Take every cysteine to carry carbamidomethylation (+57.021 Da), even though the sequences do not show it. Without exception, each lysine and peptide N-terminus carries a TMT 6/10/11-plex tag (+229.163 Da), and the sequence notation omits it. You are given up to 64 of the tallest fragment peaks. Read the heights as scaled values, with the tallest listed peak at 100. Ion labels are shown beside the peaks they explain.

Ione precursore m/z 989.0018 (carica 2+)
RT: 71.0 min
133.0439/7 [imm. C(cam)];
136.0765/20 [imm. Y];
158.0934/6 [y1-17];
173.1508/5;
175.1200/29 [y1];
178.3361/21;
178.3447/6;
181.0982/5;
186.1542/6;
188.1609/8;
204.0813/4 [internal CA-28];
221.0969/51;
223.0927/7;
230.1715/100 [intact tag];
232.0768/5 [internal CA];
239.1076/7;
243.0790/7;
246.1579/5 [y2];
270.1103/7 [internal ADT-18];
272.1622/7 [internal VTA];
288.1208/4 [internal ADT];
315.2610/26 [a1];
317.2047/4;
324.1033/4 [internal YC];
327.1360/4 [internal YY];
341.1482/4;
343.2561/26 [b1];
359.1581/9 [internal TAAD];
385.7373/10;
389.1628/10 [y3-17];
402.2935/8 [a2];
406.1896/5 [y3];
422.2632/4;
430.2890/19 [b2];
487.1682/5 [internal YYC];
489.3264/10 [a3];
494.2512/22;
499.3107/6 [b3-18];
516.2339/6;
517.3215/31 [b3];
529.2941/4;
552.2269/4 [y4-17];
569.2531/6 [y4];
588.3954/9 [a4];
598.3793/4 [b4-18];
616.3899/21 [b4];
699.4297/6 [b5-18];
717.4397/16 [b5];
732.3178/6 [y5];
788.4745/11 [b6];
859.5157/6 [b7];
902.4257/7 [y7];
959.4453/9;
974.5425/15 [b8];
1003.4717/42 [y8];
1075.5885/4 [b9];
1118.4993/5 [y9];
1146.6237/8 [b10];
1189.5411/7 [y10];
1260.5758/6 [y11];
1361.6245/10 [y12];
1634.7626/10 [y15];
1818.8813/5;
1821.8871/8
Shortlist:
* LSSVTAADTAVYYCAR [99%]
PTMs: only the fixed ones | Elemental formula: C83[13C]4H138N21[15N]O28S | Monoisotopic mass: 1975.9876 Da | Share of listed intensity explained: 74% | Backbone bonds with an ion: 15 of 15 | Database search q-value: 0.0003 | Precursor neutral mass: 1975.989 Da | Order not fixed by the main ion series: none

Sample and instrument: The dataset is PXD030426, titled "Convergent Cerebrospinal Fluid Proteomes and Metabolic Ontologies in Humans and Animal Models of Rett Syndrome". Organisms in this study: Homo sapiens and Rattus norvegicus. Digestion was done with trypsin. The mass spectrometer used was Orbitrap Fusion Lumos, with HCD as the fragmentation method.